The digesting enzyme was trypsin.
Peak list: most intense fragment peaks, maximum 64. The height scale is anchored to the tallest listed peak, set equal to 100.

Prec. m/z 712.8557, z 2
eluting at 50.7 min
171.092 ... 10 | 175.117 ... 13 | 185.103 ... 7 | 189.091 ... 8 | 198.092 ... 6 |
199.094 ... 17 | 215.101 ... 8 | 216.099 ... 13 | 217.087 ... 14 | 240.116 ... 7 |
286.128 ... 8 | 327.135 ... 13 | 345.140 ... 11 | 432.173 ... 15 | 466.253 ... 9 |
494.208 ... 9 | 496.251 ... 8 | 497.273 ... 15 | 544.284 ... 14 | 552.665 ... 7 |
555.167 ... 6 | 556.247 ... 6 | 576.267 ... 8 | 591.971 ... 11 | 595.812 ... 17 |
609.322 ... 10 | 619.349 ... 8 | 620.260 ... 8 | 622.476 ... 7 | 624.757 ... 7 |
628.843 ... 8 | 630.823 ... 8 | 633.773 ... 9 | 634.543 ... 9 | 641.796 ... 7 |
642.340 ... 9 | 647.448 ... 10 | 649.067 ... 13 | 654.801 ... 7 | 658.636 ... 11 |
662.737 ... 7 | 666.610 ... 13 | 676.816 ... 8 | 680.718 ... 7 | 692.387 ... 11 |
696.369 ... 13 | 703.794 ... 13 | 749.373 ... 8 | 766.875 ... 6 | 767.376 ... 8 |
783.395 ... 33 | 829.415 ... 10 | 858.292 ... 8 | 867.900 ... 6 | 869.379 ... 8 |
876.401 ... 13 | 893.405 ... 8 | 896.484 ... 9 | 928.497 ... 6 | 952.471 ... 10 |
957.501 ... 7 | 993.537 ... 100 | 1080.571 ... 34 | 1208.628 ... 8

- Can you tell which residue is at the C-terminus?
  Arginine [R].

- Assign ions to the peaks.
  175.117 y1, 345.140 b3, 432.173 b4, 496.251 y4, 497.273 y9^2+, 595.812 y11-H2O^2+, 696.369 y6, 783.395 y7, 896.484 y8, 993.537 y9, 1080.571 y10, 1208.628 y11

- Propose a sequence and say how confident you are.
    DTQSPLSSLYASR 99%

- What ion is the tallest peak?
  At m/z 993.537 the ion is y9, which denotes the last 9 residues (PLSSLYASR), charge 1+.

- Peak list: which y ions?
  y1, y4, y6, y7, y8, y9, y10 and y11.